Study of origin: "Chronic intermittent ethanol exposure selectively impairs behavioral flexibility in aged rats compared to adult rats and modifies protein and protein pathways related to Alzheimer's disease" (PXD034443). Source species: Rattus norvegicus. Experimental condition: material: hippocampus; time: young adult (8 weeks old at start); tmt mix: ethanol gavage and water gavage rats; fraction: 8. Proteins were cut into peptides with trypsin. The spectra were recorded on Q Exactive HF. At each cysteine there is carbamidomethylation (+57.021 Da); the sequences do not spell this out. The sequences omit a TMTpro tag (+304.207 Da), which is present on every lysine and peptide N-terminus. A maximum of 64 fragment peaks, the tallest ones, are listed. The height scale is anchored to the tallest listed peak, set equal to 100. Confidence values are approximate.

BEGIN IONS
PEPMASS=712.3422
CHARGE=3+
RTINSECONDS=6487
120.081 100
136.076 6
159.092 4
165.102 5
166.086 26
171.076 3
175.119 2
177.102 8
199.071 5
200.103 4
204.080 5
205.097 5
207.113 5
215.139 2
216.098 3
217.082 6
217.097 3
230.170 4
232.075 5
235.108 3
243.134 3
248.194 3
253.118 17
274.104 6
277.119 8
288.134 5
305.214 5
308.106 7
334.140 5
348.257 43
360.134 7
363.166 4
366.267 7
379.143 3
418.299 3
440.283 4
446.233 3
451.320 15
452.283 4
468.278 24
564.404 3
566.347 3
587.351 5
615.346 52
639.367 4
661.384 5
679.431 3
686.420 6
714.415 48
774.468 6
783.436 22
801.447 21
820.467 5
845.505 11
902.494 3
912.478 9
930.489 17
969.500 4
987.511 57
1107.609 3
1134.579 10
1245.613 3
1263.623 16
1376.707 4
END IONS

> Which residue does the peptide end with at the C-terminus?
F (phenylalanine).

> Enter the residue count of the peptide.
15 amino acid residues.

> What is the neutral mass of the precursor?
2134.005 Da. Working: subtract the proton mass 1.00728 from the m/z, then multiply by 3.

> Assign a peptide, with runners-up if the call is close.
  YFVSEGFELFCAQSF, very strong

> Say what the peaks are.
| m/z | ion |
|---|---|
| 166.086 | y1 +F |
| 253.118 | y2 +S |
| 468.278 | b1 +Y |
| 615.346 | b2 +F |
| 714.415 | b3 +V |
| 801.447 | b4 +S |
| 930.489 | b5 +E |
| 987.511 | b6 +G |
| 1134.579 | b7 +F |
| 1263.623 | b8 +E |
| 1376.707 | b9 +L |
| 235.108 | y2-H2O |
| 363.166 | y3-H2O |
| 783.436 | b4-H2O |
| 912.478 | b5-H2O |
| 969.500 | b6-H2O |
| 1245.613 | b8-H2O |
| 440.283 | a1 |
| 587.351 | a2 |
| 686.420 | a3 |
| 902.494 | a5 |
| 177.102 | GF-CO internal |
| 199.071 | SE-H2O internal |
| 200.103 | AQ internal |
| 204.080 | CA-CO internal |
| 205.097 | GF internal |
| 215.139 | EL-CO internal |
| 216.098 | QS internal |
| 217.082 | SE internal |
| 232.075 | CA internal |
| 243.134 | EL internal |
| 274.104 | SEG internal |
| 277.119 | FE internal |
| 308.106 | FC internal |
| 334.140 | EGF internal |
| 360.134 | CAQ internal |
| 379.143 | FCA internal |
| 120.081 | immonium F |
| 136.076 | immonium Y |
| 305.214 | intact tag |

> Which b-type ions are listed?
b1, b2, b3, b4, b5, b6, b7, b8 and b9.

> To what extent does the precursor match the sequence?
theoretical_mz=712.3420; error=+0.3 ppm.

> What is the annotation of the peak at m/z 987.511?
The ion b6 accounts for m/z 987.511: the first 6 residues (YFVSEG), charge 1+.